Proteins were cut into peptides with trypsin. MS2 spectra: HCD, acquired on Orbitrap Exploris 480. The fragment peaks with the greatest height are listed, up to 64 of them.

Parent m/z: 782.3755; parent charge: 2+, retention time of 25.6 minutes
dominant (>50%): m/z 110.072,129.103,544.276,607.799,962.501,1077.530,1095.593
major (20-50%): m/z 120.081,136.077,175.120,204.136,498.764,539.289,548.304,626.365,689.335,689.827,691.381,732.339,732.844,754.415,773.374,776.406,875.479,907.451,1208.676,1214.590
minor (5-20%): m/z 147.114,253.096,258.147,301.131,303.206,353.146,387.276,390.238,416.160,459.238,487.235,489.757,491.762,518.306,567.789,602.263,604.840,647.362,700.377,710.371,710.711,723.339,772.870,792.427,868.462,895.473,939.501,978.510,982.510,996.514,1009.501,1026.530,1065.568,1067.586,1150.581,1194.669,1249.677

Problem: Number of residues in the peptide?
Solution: 13 residues in total.

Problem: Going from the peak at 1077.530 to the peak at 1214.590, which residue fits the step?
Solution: Delta = 137.060; match: histidine (H) (residue mass 137.059).

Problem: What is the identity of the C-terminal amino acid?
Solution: It is arginine (R).

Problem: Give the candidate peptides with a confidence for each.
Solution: VSYHDSVEEMLVR 0.90

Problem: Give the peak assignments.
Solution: {"110.07": "imm(H)", "136.08": "imm(Y)", "175.12": "y1", "387.28": "y3", "416.16": "int(YHD)", "459.24": "a4", "487.24": "b4", "518.31": "y4", "602.26": "b5", "607.80": "y10++", "647.36": "y5", "689.34": "y11++", "732.84": "y12++", "773.37": "prec-H2O++", "776.41": "y6", "875.48": "y7", "962.50": "y8", "1077.53": "y9", "1214.59": "y10"}
Looks chimeric with: RVEIQPGDTVIISANPIPGNEK, 3+, precursor 783.10. Ions: y1 147.11, y5 544.28, b5 626.37, y7 754.42, y8 868.46, b8 895.47, y9 939.50, b9 996.51, y10 1026.53, b10 1095.59, b11 1208.68